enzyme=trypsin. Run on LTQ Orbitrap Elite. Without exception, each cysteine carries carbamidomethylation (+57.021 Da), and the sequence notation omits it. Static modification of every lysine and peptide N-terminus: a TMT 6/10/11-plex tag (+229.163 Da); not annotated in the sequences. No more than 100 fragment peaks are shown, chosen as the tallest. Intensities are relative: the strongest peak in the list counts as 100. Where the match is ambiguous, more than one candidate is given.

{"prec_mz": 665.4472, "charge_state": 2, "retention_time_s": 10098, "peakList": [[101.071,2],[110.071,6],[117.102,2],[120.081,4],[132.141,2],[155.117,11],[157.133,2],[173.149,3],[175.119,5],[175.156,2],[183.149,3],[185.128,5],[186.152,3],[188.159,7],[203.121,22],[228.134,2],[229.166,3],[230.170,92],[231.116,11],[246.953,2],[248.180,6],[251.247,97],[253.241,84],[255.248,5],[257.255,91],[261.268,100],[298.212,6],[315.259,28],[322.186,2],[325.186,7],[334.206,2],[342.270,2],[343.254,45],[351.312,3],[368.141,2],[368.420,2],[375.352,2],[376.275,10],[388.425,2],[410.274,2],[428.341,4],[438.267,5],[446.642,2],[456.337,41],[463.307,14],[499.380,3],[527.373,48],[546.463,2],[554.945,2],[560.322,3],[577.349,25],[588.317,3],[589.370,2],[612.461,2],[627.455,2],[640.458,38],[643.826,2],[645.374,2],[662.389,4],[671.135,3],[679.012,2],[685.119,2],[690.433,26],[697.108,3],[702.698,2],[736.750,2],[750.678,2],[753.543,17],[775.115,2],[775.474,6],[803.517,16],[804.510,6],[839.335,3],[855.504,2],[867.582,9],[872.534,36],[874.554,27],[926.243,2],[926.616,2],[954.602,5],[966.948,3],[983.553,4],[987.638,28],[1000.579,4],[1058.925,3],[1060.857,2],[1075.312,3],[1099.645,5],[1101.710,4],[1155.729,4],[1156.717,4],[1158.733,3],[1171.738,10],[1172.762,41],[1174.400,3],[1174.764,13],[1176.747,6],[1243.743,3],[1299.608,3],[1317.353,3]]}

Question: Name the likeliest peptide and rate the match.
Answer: ILALLNSK (0.99)

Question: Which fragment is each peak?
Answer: tag ion = 230.170; int LAL = 298.212; a1 = 315.259; b1 = 343.254; y1 = 376.275; a2 = 428.341; b2 = 456.337; y2 = 463.307; a3 = 499.380; b3 = 527.373; y3-NH3 = 560.322; y3 = 577.349; a4 = 612.461; b4 = 640.458; y4 = 690.433; b5 = 753.543; y5 = 803.517; b6 = 867.582; y6 = 874.554; y7 = 987.638

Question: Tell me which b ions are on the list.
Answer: b1, b2, b3, b4, b5 and b6.

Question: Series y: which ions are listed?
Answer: y1, y2, y3, y4, y5, y6 and y7.

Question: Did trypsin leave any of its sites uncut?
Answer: It has none.

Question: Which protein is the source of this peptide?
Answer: RNA helicase (MGAL_10B028600, A0A8B6HFM6), residues 204 to 211.